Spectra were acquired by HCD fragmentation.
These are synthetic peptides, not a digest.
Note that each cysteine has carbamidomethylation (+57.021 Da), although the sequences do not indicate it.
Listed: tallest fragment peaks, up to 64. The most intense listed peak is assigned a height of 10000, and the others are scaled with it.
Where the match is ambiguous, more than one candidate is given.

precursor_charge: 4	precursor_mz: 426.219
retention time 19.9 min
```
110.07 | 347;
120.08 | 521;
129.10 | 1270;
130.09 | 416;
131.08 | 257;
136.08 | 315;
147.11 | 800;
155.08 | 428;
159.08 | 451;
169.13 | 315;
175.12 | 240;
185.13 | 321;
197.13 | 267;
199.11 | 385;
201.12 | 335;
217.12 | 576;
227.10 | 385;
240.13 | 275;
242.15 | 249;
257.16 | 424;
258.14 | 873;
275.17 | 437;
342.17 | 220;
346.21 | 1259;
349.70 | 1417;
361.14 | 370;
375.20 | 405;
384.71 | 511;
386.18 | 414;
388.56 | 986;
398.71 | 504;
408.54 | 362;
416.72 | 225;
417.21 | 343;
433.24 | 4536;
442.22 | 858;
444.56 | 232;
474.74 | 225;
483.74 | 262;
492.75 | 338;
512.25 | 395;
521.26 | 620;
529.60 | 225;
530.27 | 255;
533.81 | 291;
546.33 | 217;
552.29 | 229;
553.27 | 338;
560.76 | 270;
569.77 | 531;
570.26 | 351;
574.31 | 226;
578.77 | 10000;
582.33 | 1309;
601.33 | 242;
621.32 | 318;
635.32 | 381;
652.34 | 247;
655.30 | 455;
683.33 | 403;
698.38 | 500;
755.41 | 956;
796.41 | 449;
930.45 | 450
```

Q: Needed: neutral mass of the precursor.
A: First m/z − 1.00728, then × 4: 1700.847 Da.

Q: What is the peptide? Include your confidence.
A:
1) PEYRHLSTGDISAQK, probability 99%

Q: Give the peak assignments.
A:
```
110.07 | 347 [imm H];
120.08 | 521 [unassigned];
129.10 | 1270 [y1-H2O];
130.09 | 416 [y1-NH3];
131.08 | 257 [int. TG-CO];
136.08 | 315 [imm Y];
147.11 | 800 [y1];
155.08 | 428 [unassigned];
159.08 | 451 [int. TG];
169.13 | 315 [unassigned];
175.12 | 240 [unassigned];
185.13 | 321 [unassigned];
197.13 | 267 [unassigned];
199.11 | 385 [a2];
201.12 | 335 [int. LS];
217.12 | 576 [y4^2+];
227.10 | 385 [b2];
240.13 | 275 [unassigned];
242.15 | 249 [unassigned];
257.16 | 424 [y2-H2O];
258.14 | 873 [y2-NH3];
275.17 | 437 [y2];
342.17 | 220 [b5^2+];
346.21 | 1259 [y3];
349.70 | 1417 [unassigned];
361.14 | 370 [int. STGD];
375.20 | 405 [unassigned];
384.71 | 511 [unassigned];
386.18 | 414 [b10^3+];
388.56 | 986 [unassigned];
398.71 | 504 [b6^2+];
408.54 | 362 [unassigned];
416.72 | 225 [unassigned];
417.21 | 343 [unassigned];
433.24 | 4536 [y4];
442.22 | 858 [b7^2+];
444.56 | 232 [unassigned];
474.74 | 225 [unassigned];
483.74 | 262 [b8-H2O^2+];
492.75 | 338 [b8^2+];
512.25 | 395 [b9-H2O^2+];
521.26 | 620 [b9^2+];
529.60 | 225 [unassigned];
530.27 | 255 [unassigned];
533.81 | 291 [unassigned];
546.33 | 217 [y5];
552.29 | 229 [unassigned];
553.27 | 338 [unassigned];
560.76 | 270 [unassigned];
569.77 | 531 [b10-H2O^2+];
570.26 | 351 [b10-NH3^2+];
574.31 | 226 [unassigned];
578.77 | 10000 [b10^2+];
582.33 | 1309 [unassigned];
601.33 | 242 [unassigned];
621.32 | 318 [unassigned];
635.32 | 381 [b11^2+];
652.34 | 247 [unassigned];
655.30 | 455 [unassigned];
683.33 | 403 [b5];
698.38 | 500 [unassigned];
755.41 | 956 [unassigned];
796.41 | 449 [b6];
930.45 | 450 [unassigned]
```

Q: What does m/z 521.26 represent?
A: m/z 521.26 is b9^2+: the first 9 residues (PEYRHLSTG), charge 2+.

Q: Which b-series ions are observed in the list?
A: b2, b5, b6, b7, b8, b9, b10 and b11.

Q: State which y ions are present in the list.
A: y1, y2, y3, y4 and y5.

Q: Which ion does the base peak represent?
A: The signal at m/z 578.77 corresponds to b10^2+, namely the first 10 residues (PEYRHLSTGD), charge 2+.